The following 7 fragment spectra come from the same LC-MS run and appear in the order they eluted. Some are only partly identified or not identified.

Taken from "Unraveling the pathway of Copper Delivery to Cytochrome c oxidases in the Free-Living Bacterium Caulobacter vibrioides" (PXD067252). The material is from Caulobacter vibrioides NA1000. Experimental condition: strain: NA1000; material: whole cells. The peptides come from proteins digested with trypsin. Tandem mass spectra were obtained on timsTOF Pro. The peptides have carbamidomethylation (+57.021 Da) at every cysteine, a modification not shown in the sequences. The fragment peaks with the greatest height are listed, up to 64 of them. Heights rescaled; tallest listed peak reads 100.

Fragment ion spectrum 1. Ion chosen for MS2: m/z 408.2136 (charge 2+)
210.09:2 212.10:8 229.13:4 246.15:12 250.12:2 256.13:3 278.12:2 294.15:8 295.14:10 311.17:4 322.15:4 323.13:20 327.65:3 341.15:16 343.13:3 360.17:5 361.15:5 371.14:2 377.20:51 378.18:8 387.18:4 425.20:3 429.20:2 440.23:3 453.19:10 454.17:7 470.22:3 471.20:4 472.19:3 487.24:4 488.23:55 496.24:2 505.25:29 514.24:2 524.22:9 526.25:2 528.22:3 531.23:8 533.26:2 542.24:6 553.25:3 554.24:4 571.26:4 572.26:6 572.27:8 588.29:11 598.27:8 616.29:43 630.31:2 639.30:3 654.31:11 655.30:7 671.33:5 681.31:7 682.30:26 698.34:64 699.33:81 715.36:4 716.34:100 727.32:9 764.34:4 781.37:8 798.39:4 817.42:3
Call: no peptide assigned
Observed mass: 814.413 Da

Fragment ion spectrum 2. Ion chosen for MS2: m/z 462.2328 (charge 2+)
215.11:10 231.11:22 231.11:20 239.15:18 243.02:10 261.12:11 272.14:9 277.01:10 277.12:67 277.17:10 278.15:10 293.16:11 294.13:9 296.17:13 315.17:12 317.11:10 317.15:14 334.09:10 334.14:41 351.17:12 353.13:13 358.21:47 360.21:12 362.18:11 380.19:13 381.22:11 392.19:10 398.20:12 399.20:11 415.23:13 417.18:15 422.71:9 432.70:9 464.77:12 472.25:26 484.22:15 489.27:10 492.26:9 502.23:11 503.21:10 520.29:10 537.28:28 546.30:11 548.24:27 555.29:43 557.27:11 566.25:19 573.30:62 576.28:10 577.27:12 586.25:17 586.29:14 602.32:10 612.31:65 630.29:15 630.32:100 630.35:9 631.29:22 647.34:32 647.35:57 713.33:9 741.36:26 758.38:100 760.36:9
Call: no confident match
Observed mass: 922.451 Da

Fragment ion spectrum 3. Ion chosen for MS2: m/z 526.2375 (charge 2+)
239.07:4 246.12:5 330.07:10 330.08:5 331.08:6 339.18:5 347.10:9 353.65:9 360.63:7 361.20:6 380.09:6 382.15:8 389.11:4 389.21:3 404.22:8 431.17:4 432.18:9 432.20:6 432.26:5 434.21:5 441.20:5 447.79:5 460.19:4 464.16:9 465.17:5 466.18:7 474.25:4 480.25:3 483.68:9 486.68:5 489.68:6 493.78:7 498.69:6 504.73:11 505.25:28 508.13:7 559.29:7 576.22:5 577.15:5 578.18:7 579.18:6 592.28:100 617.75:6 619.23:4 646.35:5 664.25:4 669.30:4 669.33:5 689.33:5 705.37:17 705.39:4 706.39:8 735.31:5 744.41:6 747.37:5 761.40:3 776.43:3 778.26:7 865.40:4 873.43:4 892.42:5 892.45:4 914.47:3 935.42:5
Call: NPGYDTAEGK
Probability correct: 0.45
Other possibilities: anything else [0.55]
Observed mass: 1050.460 Da
Ions assigned: y4 (404.22); b4 (432.18); y5 (505.25)

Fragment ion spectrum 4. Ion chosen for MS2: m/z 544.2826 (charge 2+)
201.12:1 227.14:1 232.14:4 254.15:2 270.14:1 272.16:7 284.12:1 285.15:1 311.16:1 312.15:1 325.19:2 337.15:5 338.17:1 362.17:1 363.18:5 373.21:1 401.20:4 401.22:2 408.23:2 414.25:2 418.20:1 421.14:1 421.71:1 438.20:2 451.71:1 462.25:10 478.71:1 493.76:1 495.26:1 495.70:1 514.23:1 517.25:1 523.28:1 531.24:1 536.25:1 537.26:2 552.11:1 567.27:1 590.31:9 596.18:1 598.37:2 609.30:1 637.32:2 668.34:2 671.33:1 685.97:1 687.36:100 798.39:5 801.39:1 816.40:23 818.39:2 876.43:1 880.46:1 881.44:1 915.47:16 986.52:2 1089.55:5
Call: no peptide assigned
Observed mass: 1086.551 Da

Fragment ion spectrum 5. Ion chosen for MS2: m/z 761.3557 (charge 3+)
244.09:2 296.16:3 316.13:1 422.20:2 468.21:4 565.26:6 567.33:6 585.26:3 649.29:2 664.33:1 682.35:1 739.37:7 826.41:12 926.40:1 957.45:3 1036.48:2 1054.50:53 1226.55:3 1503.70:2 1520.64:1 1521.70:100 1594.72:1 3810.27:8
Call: unknown
Observed mass: 2281.045 Da

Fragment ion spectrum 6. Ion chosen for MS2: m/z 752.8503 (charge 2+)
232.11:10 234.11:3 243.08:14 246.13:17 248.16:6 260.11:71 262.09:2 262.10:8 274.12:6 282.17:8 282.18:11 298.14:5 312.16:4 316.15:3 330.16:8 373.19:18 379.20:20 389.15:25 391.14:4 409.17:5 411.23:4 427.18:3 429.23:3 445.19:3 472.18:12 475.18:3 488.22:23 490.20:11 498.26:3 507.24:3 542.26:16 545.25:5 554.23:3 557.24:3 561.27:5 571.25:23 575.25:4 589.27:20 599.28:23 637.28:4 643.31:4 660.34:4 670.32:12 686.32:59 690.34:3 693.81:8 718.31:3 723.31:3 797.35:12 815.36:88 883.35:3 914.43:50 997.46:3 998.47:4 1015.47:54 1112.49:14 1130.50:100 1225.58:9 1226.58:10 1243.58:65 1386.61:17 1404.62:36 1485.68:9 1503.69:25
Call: no confident match
Observed mass: 1503.686 Da
Some peaks fit a peptide that may have been co-isolated: VCIDTVESGYMTK, 2+, precursor 751.85. Ions: y2 (248.16); b2 (260.11); b3 (373.19); y3 (379.20); b4 (488.22); y4 (542.26); b5 (589.27); y5 (599.28); y6 (686.32); y7 (815.36); y8 (914.43); y9 (1015.47); y10 (1130.50); y11 (1243.58)

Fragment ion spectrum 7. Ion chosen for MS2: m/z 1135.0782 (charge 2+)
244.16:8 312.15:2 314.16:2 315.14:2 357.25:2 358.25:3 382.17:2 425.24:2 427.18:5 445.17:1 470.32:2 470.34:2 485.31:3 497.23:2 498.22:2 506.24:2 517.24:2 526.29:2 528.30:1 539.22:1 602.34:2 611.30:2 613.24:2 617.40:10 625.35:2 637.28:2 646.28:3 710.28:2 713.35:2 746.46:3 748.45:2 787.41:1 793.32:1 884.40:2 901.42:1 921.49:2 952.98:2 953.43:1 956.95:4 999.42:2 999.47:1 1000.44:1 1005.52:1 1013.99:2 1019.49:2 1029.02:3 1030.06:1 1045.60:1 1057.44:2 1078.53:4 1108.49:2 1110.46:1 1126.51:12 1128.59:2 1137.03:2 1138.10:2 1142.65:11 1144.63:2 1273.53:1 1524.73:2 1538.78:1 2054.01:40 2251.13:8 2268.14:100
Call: no reliable match
Observed mass: 2268.142 Da
Some peaks fit a peptide that may have been co-isolated: ITPDVDADGNQPEAVEFLIPK, 2+, precursor 1134.57. Ions: y3 (357.25); b5 (526.29); y5 (617.40); b9 (884.40); b11 (1126.51); y10 (1142.65); y19 (2054.01)